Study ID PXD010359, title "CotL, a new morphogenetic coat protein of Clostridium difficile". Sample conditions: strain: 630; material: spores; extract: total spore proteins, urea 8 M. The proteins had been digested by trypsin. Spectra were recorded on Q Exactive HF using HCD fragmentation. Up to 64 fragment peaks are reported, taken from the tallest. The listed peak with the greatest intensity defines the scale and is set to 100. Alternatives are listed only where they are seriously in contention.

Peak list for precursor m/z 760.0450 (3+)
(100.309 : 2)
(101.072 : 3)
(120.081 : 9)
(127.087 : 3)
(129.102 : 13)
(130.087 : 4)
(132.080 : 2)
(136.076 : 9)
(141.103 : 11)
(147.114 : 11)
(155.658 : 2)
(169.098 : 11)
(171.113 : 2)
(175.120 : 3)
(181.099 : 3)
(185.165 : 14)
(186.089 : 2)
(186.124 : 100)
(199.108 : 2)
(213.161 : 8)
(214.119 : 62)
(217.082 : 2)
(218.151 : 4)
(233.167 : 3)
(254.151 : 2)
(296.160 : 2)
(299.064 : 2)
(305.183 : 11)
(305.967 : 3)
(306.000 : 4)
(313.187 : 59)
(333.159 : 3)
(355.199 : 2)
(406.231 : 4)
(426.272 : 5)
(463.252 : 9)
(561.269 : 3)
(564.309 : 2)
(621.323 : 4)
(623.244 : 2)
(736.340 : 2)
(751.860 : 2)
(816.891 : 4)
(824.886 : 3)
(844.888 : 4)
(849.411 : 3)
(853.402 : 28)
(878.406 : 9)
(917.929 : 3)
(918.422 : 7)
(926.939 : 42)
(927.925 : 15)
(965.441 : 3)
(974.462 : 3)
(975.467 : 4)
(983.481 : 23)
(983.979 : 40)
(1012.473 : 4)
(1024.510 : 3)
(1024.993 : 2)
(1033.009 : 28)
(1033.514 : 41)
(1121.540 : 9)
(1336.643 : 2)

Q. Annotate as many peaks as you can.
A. 147.11: y1 +K; 218.15: y2 +A; 305.18: y3 +S; 406.23: y4 +T; 463.25: y5 +G; 564.31: y6 +T; 621.32: y7 +G; 878.41: y9 +PC(+57.02); 965.44: y10 +S; 1121.54: y11 +R; 561.27: y11^2; 824.89: y16^2; 853.40: y17^2 +G; 926.94: y18^2 +F; 983.48: y19^2 +I; 1033.01: y20^2 +V; 214.12: b2 +NV; 313.19: b3 +V; 426.27: b4 +I; 129.10: y1-H2O; 130.09: y1-NH3; 751.86: y15-H2O^2; 844.89: y17-NH3^2; 917.93: y18-H2O^2; 918.42: y18-NH3^2; 974.46: y19-H2O^2; 1024.51: y20-NH3^2; 296.16: b3-NH3; 849.41: b16-NH3^2; 186.12: a2; 185.17: internal VI-CO; 186.09: internal GQ; 213.16: internal VI; 333.16: internal FGQ; 101.07: Imm-Q; 120.08: Imm-F; 983.98: y19^2 M+1; 1033.51: y20^2 M+1

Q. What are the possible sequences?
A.
1. NVVIFGQGQVDRSPC(+57.02)GTGTSAK | 99%

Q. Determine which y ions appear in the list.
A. y1, y2, y3, y4, y5, y6, y7, y9, y10, y11, y16, y17, y18, y19 and y20.

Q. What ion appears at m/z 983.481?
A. Ion: y19^2. m/z: 983.481. Corresponds to the last 19 residues (IFGQGQVDRSPCGTGTSAK), charge 2+.

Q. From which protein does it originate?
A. Proline racemase (CD630_32370, Q17ZY4), residues 241 to 262.

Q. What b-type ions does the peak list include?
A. b2, b3 and b4.